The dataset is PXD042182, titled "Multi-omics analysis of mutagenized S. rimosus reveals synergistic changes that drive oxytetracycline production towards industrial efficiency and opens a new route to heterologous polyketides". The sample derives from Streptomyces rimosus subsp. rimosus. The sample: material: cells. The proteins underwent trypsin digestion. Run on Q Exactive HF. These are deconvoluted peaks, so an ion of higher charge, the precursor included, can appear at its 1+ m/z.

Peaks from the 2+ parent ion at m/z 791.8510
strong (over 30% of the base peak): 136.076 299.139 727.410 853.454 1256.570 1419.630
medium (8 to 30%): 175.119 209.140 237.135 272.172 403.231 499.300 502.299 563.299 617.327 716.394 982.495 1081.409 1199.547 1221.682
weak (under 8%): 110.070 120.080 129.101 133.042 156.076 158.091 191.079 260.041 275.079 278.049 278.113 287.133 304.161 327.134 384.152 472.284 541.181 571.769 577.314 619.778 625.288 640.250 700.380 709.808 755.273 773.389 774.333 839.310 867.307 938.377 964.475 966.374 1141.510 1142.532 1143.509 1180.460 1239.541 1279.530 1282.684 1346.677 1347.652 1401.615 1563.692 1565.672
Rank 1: YYGGC(cam)EHVDVVER
Confidence in the match: 99%
Explained intensity: 69%; Backbone bonds with an ion: 12 of 12; Residues whose order the peaks leave open: none
Interpreted peaks:
175.119,y1
304.161,y2
403.231,y3
502.299,y4
617.327,y5
716.394,y6
853.454,y7
982.495,y8
1142.532,y9
571.769,y9(2+)
1199.547,y10
1256.570,y11
1419.630,y12
327.134,b2
384.152,b3
867.307,b7
966.374,b8
1081.409,b9
1180.460,b10
1279.530,b11
158.091,y1-17
287.133,y2-17
964.475,y8-18
1239.541,y11-17
619.778,y11-18(2+)
1401.615,y12-18
299.139,a2
839.310,a7
938.377,a8
209.140,internal-HV-28
237.135,internal-HV
275.079,internal-GGC(cam)
278.113,internal-YGG
110.070,Imm-H
133.042,Imm-C(cam)
136.076,Imm-Y